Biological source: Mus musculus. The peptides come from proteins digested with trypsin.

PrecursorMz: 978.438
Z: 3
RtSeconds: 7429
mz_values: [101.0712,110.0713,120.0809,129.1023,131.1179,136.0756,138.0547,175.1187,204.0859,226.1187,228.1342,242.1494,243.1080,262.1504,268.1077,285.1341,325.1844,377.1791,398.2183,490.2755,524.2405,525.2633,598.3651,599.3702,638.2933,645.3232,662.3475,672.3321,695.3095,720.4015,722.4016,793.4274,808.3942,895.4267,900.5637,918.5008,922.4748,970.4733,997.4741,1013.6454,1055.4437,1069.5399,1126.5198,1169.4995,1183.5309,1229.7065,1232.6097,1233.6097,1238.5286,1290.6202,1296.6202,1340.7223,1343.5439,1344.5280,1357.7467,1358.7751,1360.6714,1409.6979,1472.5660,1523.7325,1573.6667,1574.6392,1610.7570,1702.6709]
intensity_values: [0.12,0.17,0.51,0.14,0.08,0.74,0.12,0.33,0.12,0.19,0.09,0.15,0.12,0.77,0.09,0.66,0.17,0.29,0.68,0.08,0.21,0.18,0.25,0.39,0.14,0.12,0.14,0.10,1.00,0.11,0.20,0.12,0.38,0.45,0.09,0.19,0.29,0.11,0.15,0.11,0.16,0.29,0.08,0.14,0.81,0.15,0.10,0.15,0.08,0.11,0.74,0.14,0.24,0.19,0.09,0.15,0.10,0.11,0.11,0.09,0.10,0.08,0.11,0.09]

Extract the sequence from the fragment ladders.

With a charge of 3+, the precursor at m/z 978.438 amounts to 2932.292 Da as a neutral molecule.

The y series is read from the C-terminus and starts from water plus a proton (19.018):
y1 175.1187: +156.1009 = R
y2 262.1504: +87.0317 = S
y3 377.1791: +115.0287 = D
y4 524.2405: +147.0614 = F
y5 638.2933: +114.0528 = N
y6 695.3095: +57.0162 = G
y7 808.3942: +113.0847 = L/I
y8 895.4267: +87.0325 = S
y9 1055.4437: +160.0170 = C(+57.02)
y10 1169.4995: +114.0558 = N
y 1343.5439: +174.0444 = tentatively S + S
Interval from the last y ion to the full peptide (MH+): 1589.76 = an unassigned stretch

Series: b; read from: N-terminus; start: a proton (1.007):
b2 285.1341: +284.1268 = a gap consistent with F + H
b3 398.2183: +113.0842 = L/I
b 722.4016: +324.1833 = an unassigned stretch
b 793.4274: +71.0258 = A
b 922.4748: +129.0474 = E
b 1069.5399: +147.0651 = F
b 1232.6097: +163.0698 = Y
b 1360.6714: +128.0617 = a gap consistent with Q, or A + G

From b 1360.6714, y 1343.5439 and the neutral mass: 230.09 = a gap consistent with E + T, or M + V

Combined: [gap 284.1268]L[gap 324.1833]AEFY[gap 128.0617][gap 230.09][gap 174.0444]NC[Carbamidomethyl]SLGNFDSR. These steps give only the mass of each gap. L stands for leucine or isoleucine, which have the same mass.

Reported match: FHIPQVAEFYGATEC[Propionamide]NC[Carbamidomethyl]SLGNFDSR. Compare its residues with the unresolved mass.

Gap 284.1268 -> FH (284.127)
Gap 324.1833 -> PQV (324.180)
Gap 128.0617 -> GA (128.059)
Gap 230.09 -> TE (230.090)
Gap 174.0444 -> C[Propionamide] (174.046)
Total: 2932.291 Da calculated, 2932.292 Da from the precursor.

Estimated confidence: 90%
Peak annotations:
imm. Q 101.0712
imm. H 110.0713
imm. F 120.0809
imm. Y 136.0756
y1 175.1187
int. PQ 226.1187
int. QV 228.1342
y2 262.1504
b2 285.1341
int. PQV 325.1844
y3 377.1791
b3 398.2183
y4 524.2405
int. PQVAE 525.2633
y5 638.2933
b11²⁺ 645.3232
b12-NH3²⁺ 672.3321
y6 695.3095
b6 722.4016
b7 793.4274
y7 808.3942
y8 895.4267
b8 922.4748
y9 1055.4437
b9 1069.5399
y10 1169.4995
b10 1232.6097
b10 isotope 1233.6097
y11 1343.5439
b12 1360.6714
y12 1472.5660